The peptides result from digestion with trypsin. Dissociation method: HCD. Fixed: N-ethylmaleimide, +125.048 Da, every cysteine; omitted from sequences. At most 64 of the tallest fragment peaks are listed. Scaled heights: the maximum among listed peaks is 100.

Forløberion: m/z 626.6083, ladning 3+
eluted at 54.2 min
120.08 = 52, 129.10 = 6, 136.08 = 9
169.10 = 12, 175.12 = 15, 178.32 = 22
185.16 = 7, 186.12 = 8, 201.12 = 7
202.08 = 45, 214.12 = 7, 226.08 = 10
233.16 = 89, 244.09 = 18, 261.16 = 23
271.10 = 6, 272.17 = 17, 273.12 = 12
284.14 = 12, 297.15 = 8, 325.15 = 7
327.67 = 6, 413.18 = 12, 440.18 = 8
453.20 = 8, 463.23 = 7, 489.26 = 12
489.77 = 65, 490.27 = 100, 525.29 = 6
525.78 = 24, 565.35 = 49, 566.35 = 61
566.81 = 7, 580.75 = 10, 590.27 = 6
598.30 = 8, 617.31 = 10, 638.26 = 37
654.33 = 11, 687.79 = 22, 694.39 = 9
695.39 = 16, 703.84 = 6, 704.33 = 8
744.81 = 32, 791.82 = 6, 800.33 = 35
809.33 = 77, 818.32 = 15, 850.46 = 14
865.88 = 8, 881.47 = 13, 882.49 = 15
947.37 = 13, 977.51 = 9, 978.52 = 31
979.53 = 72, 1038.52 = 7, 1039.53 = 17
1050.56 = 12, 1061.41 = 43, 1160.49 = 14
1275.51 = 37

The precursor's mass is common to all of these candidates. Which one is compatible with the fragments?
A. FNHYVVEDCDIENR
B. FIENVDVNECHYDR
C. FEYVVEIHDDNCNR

Answer: B, FIENVDVNECHYDR. Number of matched b and y ions: 2 for A, 15 for B and 3 for C.

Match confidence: very high, 99%
Fragment assignments: 120.08 (F immonium); 136.08 (Y immonium); 175.12 (y1); 186.12 (internal NV-CO); 214.12 (internal NV); 226.08 (internal EN-H2O); 233.16 (a2); 244.09 (internal EN); 261.16 (b2); 273.12 (y2-NH3); 453.20 (y3); 580.75 (y8++); 590.27 (y4); 638.26 (y9++); 687.79 (y10++); 744.81 (y11++); 800.33 (y12-H2O++); 809.33 (y12++); 818.32 (y5); 865.88 (y13++); 947.37 (y6); 1061.41 (y7); 1160.49 (y8); 1275.51 (y9)